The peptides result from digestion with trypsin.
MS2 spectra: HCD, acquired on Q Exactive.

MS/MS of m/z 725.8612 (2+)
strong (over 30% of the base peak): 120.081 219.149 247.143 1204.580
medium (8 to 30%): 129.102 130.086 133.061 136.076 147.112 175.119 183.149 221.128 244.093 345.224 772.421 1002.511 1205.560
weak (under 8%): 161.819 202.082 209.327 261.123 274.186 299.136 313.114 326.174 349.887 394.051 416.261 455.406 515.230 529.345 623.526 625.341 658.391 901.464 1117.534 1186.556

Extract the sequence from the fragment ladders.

A precursor at m/z 725.8612 with charge 2+ means a neutral mass of 1449.708 Da.

With water plus a proton (19.018) as the starting point, the y ladder from the C-terminus reads:
y1 175.119: +156.101 = R
y2 274.186: +99.067 = V
y3 345.224: +71.038 = A
y4 416.261: +71.037 = A
y5 529.345: +113.084 = L/I
y6 658.391: +129.046 = E
y7 772.421: +114.030 = N
y8 901.464: +129.043 = E
y9 1002.511: +101.047 = T
y10 1117.534: +115.023 = D
y11 1204.580: +87.046 = S
The whole peptide (MH+) lies 246.14 above the last y ion, matching a gap consistent with F + V

What the steps support is [246.14 Da]SDTENELAAVR; they leave the rest open. L stands for leucine or isoleucine, which have the same mass.

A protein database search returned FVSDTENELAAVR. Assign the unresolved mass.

The gap of 246.14 is FV, calculated 246.137.
Whole peptide: calculated 1449.710 Da, measured 1449.708.

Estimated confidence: confident
Ions assigned: 175.119 (y1); 274.186 (y2); 345.224 (y3); 416.261 (y4); 529.345 (y5); 658.391 (y6); 772.421 (y7); 901.464 (y8); 1002.511 (y9); 1117.534 (y10); 1204.580 (y11); 247.143 (b2); 1186.556 (y11-H2O); 219.149 (a2); 244.093 (EN internal); 120.081 (F immonium)